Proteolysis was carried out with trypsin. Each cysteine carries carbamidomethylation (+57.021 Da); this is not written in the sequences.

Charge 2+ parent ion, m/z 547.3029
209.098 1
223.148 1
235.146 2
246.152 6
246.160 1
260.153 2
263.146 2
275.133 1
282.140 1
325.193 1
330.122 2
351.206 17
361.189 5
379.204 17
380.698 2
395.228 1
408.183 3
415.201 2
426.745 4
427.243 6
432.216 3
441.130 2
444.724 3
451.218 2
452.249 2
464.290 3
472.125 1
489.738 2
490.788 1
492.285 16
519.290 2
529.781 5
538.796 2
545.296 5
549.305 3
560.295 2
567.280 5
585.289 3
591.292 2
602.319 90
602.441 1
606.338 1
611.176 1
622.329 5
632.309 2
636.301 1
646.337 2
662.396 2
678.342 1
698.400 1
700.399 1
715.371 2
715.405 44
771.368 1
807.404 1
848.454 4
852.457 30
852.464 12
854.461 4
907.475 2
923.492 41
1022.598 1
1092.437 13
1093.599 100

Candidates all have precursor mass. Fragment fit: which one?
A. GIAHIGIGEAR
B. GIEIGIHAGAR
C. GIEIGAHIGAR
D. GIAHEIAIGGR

The answer is A. Per candidate, the matched b and y ions number 13 for A, 3 for B, 3 for C and 5 for D.

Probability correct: 99%
Fragment assignments:
246.160: y2
432.216: y4
545.296: y5
602.319: y6
715.405: y7
852.464: y8
426.745: y8 2+
923.492: y9
379.204: b4
492.285: b5
549.305: b6
662.396: b7
848.454: b9
415.201: y4-NH3
585.289: y6-NH3
361.189: b4-H2O
351.206: b8-H2O 2+
464.290: a5
538.796: parent-NH3 2+
1093.599: parent